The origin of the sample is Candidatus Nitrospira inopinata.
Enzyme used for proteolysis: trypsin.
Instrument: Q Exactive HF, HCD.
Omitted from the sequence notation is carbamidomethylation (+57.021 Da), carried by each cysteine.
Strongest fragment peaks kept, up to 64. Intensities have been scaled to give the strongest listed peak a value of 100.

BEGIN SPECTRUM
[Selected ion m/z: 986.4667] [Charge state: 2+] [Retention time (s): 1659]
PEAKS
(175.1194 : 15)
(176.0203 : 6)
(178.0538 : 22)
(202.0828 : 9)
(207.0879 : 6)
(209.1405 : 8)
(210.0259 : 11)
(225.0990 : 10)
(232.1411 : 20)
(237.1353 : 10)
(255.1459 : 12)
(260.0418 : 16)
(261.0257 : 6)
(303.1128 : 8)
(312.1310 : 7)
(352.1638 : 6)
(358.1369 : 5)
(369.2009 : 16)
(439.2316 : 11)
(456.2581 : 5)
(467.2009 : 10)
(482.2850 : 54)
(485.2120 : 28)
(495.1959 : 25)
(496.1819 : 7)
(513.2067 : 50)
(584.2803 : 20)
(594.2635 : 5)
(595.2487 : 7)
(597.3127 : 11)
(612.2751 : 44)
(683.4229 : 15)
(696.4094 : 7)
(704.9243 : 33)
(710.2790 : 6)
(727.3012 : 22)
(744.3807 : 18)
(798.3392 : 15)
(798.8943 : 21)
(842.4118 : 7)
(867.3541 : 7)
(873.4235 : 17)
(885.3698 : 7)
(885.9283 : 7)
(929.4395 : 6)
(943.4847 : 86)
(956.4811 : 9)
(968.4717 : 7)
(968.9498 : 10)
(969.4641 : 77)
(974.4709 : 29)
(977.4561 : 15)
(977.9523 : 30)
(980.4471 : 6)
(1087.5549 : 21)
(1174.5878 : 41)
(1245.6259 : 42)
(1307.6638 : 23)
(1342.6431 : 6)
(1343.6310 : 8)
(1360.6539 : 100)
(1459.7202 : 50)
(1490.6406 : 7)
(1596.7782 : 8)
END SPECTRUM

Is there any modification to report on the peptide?
Modifications to report: none.

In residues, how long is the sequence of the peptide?
It has 18 residues.

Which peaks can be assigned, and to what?
y1 at 175.12; y2 at 232.14; y3 at 369.20; y4 at 482.29; y5 at 597.31; y6 at 744.38; y7 at 873.42; y8 at 974.47; y9 at 1087.55; y10 at 1174.59; y11 at 1245.63; y12 at 1360.65; y13 at 1459.72; y14 at 1596.78; y14++ at 798.89; y15++ at 842.41; y16++ at 885.93; y17++ at 929.44; b2 at 202.08; b5 at 513.21; b6 at 612.28; b7 at 727.30; b8 at 798.34; b9 at 885.37; b14 at 1490.64; y12-H2O at 1342.64; y12-NH3 at 1343.63; b4-H2O at 358.14; b5-H2O at 495.20; b5-NH3 at 496.18; b6-H2O at 594.26; b6-NH3 at 595.25; b7-NH3 at 710.28; b9-H2O at 867.35; b10-H2O at 980.45; a5 at 485.21; a6 at 584.28; precursor-H2O++ at 977.46; precursor-NH3++ at 977.95; internal-SH-H2O at 207.09; internal-HV-CO at 209.14; internal-SH at 225.10; internal-HV at 237.14; internal-SSH at 312.13; internal-HVD at 352.16

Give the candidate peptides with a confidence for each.
NSSSHVDASLTEFDLHGR
Posterior probability: 99%

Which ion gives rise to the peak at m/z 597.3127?
The signal at m/z 597.3127 is annotated y5: the last 5 residues (DLHGR), charge 1+.

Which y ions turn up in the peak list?
y1, y2, y3, y4, y5, y6, y7, y8, y9, y10, y11, y12, y13, y14, y15, y16 and y17.

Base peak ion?
Assignment for m/z 1360.6539: y12, i.e. the last 12 residues (DASLTEFDLHGR), charge 1+.